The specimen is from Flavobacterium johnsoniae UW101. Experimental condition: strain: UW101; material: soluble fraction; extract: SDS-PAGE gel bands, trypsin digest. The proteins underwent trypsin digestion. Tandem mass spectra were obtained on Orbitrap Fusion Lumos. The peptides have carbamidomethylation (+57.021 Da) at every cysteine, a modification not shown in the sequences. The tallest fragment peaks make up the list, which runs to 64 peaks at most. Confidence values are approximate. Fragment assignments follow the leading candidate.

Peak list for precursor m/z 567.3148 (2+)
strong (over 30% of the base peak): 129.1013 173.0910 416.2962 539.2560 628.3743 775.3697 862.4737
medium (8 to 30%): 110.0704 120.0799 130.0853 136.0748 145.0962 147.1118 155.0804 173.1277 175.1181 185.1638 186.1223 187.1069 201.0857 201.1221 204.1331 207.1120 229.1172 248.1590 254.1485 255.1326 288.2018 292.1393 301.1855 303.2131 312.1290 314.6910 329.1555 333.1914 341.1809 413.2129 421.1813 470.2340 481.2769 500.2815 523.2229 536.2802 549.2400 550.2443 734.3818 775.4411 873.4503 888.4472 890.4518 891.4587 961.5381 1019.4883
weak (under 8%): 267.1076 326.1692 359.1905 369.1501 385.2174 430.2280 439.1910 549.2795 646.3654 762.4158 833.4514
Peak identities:
y1 +K: 147.11
y2 +R: 303.21
y3 +L: 416.30
y5 +PD: 628.37
y5^2: 314.69
y6 +F: 775.44
y7 +S: 862.47
y8 +V: 961.54
y8^2: 481.28
b2 +AT: 173.09
b4 +VS: 359.19
y1-H2O: 129.10
y1-NH3: 130.09
b2-H2O: 155.08
b3-H2O: 254.15
b4-H2O: 341.18
a2: 145.10
int. TV-CO: 173.13
int. VS: 187.11
int. TV: 201.12
int. DL: 229.12
int. PDL: 326.17
int. DLR: 385.22
immonium F: 120.08
Ranked matches:
#1 ATVSFPDLRK 99%
Formula: C51H84N14O15 | Precursor error: -7.9 ppm | Species: Flavobacterium johnsoniae | Observed mass: 1132.615 Da